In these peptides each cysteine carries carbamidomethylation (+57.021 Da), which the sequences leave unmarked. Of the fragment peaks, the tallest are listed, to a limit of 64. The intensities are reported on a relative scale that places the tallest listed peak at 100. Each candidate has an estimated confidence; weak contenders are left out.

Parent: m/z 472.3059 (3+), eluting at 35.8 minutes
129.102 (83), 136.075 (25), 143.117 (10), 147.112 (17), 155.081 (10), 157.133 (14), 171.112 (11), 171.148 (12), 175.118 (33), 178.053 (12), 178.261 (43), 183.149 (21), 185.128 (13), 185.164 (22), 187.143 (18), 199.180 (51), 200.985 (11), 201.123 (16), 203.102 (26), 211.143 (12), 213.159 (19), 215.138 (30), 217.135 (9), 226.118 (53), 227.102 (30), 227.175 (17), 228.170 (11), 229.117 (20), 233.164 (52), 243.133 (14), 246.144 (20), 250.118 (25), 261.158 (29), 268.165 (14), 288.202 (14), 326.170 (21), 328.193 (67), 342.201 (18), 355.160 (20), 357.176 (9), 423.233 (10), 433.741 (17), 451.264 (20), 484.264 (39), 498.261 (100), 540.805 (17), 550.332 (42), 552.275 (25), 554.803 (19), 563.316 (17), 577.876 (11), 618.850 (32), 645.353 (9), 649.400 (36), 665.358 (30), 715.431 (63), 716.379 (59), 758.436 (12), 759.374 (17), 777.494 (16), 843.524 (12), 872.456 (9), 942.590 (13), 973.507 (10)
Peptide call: IFIVVKPGVTLTK - 90%
Modifications: none
Theoretical neutral mass: 1413.8959 Da
Matched intensity: 18%
Bond coverage: 5 of 12
Stretches of unproven order: I1-F2, I3-V4, P7-T12
Interpreted peaks:
mz,ion
147.112,y1+
715.431,y7+
843.524,y8+
942.590,y9+
577.876,y11++
261.158,b2+
129.102,y1-H2O+
233.164,a2+

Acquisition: Proteins were cut into peptides with trypsin. Precursors were fragmented using HCD; instrument: Orbitrap Fusion Lumos.